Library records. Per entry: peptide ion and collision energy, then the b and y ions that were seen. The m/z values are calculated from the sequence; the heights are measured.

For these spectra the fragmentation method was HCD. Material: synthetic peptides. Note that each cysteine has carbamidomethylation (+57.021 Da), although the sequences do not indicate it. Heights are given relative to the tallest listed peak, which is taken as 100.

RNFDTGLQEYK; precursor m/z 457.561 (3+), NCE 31
147.11 / 29 y1
267.13 / 2 b4^2+
271.15 / 23 b2
310.18 / 44 y2
317.65 / 4 b5^2+
340.68 / 2 y5^2+
418.22 / 42 b3
439.22 / 16 y3
531.25 / 6 b9^2+
533.25 / 92 b4
567.28 / 51 y4
634.29 / 9 b5
680.36 / 22 y5
691.32 / 100 b6
737.38 / 42 y6
804.40 / 9 b7
838.43 / 13 y7

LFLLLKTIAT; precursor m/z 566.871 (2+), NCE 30
120.07 / 33 y1
191.10 / 14 y2
261.16 / 100 b2
374.24 / 38 b3
487.33 / 13 b4
533.33 / 16 y5
600.41 / 4 b5
646.41 / 33 y6
759.50 / 29 y7
829.55 / 11 b7
872.58 / 33 y8

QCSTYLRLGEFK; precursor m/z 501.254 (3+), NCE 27
147.11 / 7 y1
289.10 / 4 b2
294.18 / 27 y2
375.22 / 7 y6^2+
431.76 / 18 y7^2+
480.25 / 4 y4
513.29 / 34 y8^2+
563.82 / 30 y9^2+
593.33 / 3 y5
604.79 / 2 b10^2+
607.33 / 100 y10^2+
678.32 / 6 b11^2+
687.35 / 12 y11^2+
749.43 / 1 y6
862.51 / 2 y7
1025.58 / 2 y8

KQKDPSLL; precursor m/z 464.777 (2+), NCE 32
132.10 / 100 y1
245.19 / 89 y2
257.16 / 24 b2
342.69 / 69 b6^2+
399.23 / 91 b7^2+
429.27 / 59 y4
500.28 / 76 b4
672.39 / 59 y6
684.37 / 98 b6
797.45 / 83 b7
800.45 / 37 y7

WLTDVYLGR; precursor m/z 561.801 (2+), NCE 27
175.12 / 4 y1
232.14 / 7 y2
300.17 / 25 b2
345.22 / 4 y3
401.22 / 5 b3
508.29 / 30 y4
516.25 / 2 b4
607.36 / 12 y5
615.31 / 2 b5
722.38 / 18 y6
823.43 / 100 y7
936.51 / 17 y8

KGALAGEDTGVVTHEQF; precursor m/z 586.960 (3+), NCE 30
166.09 / 52 y1
186.12 / 4 b2
221.14 / 3 b5^2+
257.16 / 3 b3
294.14 / 4 y2
370.24 / 13 b4
371.69 / 3 b8^2+
380.68 / 9 y6^2+
422.21 / 27 b9^2+
441.28 / 23 b5
450.72 / 5 b10^2+
498.30 / 13 b6
560.25 / 20 y4
627.35 / 23 b7
661.29 / 44 y5
668.85 / 5 b14^2+
733.37 / 27 b15^2+
742.37 / 63 b8
760.36 / 76 y6
797.40 / 35 b16^2+
815.89 / 3 y16^2+
843.42 / 19 b9
859.43 / 15 y7
900.44 / 100 b10
916.45 / 23 y8
999.51 / 35 b11
1098.58 / 4 b12

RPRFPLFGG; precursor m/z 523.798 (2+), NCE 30
133.06 / 35 y2
254.16 / 31 b2
280.13 / 47 y3
384.24 / 32 b6^2+
410.26 / 11 b3
457.77 / 53 b7^2+
486.28 / 31 b8^2+
490.27 / 42 y5
557.33 / 19 b4
637.33 / 17 y6
793.44 / 21 y7
890.49 / 100 y8

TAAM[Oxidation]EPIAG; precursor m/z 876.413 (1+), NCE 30
244.13 / 26 b3
357.21 / 100 y4
391.16 / 50 b4
486.26 / 14 y5
520.21 / 65 b5
617.26 / 9 b6
730.34 / 21 b7
801.38 / 15 b8